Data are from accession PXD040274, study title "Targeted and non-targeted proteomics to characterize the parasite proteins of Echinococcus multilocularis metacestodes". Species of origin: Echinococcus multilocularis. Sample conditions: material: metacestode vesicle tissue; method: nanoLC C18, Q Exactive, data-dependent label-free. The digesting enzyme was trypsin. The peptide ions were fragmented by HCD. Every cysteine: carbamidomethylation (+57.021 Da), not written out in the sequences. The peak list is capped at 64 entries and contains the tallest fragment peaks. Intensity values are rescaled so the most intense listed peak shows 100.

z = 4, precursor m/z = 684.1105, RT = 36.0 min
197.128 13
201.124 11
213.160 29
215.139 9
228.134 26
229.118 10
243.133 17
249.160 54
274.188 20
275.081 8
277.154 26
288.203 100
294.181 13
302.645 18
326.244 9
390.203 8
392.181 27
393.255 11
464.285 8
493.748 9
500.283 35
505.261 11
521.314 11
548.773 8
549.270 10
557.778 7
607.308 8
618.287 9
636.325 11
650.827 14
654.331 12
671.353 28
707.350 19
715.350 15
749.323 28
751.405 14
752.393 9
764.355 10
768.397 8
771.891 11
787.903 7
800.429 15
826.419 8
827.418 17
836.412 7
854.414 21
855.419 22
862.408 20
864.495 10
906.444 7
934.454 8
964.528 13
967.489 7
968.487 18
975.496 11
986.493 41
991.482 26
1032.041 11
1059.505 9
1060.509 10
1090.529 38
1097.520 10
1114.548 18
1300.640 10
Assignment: VLLACNPPVVQIESVQGEDGKPDLR, almost certain, 99%
Matched intensity: 50%
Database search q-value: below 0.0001
Protein: Dipeptidyl peptidase 3 (EmuJ_001028100, A0A068YK72)
Organism: Echinococcus multilocularis
Observed mass: 2732.413 Da
Residues the ladder does not order: V1-L2, A4-N6, P7-V9, V10-Q11, G17-E18, D19-K21, P22-D23, L24-R25
Marked peaks: 197.128 int(PV), 201.124 int(DL-CO), 213.160 b2, 215.139 int(IE-CO), 228.134 int(VQ), 229.118 int(DL), 243.133 int(IE), 275.081 int(CN), 288.203 y2, 294.181 int(PPV), 326.244 b3, 493.748 y9^2, 500.283 y4, 548.773 y10-H2O^2, 549.270 y10-NH3^2, 557.778 y10^2, 607.308 y11^2, 650.827 y12^2, 654.331 b6-NH3, 671.353 b6, 715.350 y13^2, 771.891 y14^2, 800.429 y7, 964.528 b9, 968.487 y9-H2O, 986.493 y9, 1032.041 y19^2, 1097.520 y10-NH3, 1114.548 y10, 1300.640 y12
Probably co-isolated: YLDLIMNDDVR (2+), giving 274.188 y2, 277.154 b2, 392.181 b3, 618.287 y5, 749.323 y6, 862.408 y7, 975.496 y8